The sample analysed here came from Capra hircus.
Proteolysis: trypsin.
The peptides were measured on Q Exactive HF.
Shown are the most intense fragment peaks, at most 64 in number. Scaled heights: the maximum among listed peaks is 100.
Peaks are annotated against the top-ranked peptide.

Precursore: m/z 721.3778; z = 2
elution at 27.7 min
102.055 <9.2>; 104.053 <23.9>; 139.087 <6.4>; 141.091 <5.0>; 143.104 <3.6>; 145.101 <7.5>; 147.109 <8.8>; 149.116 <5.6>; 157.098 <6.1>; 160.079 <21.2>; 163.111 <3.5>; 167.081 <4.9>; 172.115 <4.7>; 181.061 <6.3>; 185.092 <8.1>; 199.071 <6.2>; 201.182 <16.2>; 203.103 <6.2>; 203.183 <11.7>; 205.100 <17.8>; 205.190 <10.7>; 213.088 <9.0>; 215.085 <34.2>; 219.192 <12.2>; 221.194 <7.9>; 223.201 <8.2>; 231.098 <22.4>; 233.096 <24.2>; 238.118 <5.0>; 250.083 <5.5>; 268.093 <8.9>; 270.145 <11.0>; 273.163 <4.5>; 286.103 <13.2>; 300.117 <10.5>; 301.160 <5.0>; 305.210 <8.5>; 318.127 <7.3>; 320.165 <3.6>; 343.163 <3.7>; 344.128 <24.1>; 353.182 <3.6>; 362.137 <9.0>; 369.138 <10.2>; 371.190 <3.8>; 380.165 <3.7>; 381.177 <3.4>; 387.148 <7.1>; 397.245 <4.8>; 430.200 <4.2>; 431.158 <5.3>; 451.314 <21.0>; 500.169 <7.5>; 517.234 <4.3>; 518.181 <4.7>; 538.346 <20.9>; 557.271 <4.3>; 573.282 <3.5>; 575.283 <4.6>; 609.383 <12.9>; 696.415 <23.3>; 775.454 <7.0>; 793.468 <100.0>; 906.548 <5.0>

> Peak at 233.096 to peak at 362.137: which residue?
The distance between the peaks is 129.041, which fits the residue mass of glutamate (E), 129.043.

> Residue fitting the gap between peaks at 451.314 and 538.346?
They sit 87.032 apart, and that matches serine (S) (residue mass 87.032).

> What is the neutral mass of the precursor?
Mass (neutral) 1440.741 Da, computed as (m/z − 1.00728) × 2.

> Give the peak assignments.
102.055: E immonium
104.053: M immonium
157.098: int(PS-28)
167.081: int(PS-18)
185.092: int(PS)
203.103: int(TE-28)
205.100: a2
213.088: int(TE-18)
215.085: b2-18
231.098: int(TE)
233.096: b2
300.117: int(TES-18)
305.210: intact tag
318.127: int(TES)
344.128: b3-18
362.137: b3
431.158: b4-18
451.314: y1
538.346: y2
609.383: y3
696.415: y4
775.454: y5-18
793.468: y5
906.548: y6

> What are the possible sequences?
MTESSLPSASK[iTRAQ8plex]
Match confidence: 0.99